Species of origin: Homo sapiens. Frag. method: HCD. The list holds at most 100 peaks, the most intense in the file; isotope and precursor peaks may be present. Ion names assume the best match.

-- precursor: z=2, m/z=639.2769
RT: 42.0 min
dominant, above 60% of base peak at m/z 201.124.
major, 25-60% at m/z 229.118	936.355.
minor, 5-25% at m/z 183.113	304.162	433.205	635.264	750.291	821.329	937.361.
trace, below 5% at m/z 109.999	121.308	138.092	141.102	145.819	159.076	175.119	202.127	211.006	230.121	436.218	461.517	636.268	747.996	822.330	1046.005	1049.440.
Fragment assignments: 175.119 -> y1 +R | 304.162 -> y2 +E | 433.205 -> y3 +E | 635.264 -> y5 +SD | 750.291 -> y6 +D | 821.329 -> y7 +A | 936.355 -> y8 +D | 1049.440 -> y9 +L | 229.118 -> b2 +DL | 201.124 -> a2 | 202.127 -> a2 isotope | 230.121 -> b2 isotope | 636.268 -> y5 isotope | 822.330 -> y7 isotope | 937.361 -> y8 isotope
Peptide: DLLDADSDEER (99%)
Monoisotopic mass: 1276.5419 Da | Precursor error: -2.1 ppm | Share of listed intensity explained: 88% | Cleavages seen: 8 of 10 | Residues the ladder does not order: D1-L2, S7-D8